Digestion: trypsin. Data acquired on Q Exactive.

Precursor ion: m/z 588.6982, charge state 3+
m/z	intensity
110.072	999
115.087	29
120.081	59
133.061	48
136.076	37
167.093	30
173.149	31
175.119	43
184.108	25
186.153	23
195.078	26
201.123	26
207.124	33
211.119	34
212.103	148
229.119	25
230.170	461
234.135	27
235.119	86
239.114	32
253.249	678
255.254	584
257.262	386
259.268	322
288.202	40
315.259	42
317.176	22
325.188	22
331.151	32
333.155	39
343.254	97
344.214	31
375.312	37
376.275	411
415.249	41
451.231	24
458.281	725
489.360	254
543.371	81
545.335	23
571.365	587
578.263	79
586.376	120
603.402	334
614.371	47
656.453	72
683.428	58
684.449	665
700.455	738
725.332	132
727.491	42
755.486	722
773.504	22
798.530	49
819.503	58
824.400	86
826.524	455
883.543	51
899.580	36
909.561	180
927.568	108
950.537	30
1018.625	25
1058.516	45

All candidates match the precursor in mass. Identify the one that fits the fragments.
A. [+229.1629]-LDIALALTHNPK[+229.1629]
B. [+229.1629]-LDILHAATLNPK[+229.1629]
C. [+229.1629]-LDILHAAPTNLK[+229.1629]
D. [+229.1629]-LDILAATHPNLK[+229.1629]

D ([+229.1629]-LDILAATHPNLK[+229.1629]). Matched b and y ions: 6 for A, 6 for B, 7 for C and 11 for D.

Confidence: very high, 99%
Peak assignments: 110.07 Imm-H, 184.11 int. PN-28, 201.12 int. DI-28, 207.12 int. HP-28, 211.12 int. TH-28, 212.10 int. PN, 229.12 int. DI, 230.17 intact tag, 235.12 int. HP, 239.11 int. TH, 315.26 a_1, 325.19 int. PNL, 343.25 b_1, 376.28 y_1, 458.28 b_2, 489.36 y_2, 543.37 a_3, 571.37 b_3, 586.38 y_3-17, 603.40 y_3, 656.45 a_4, 683.43 y_4-17, 684.45 b_4, 700.46 y_4, 727.49 a_5, 755.49 b_5, 798.53 a_6, 826.52 b_6, 899.58 a_7, 909.56 b_7-18, 927.57 b_7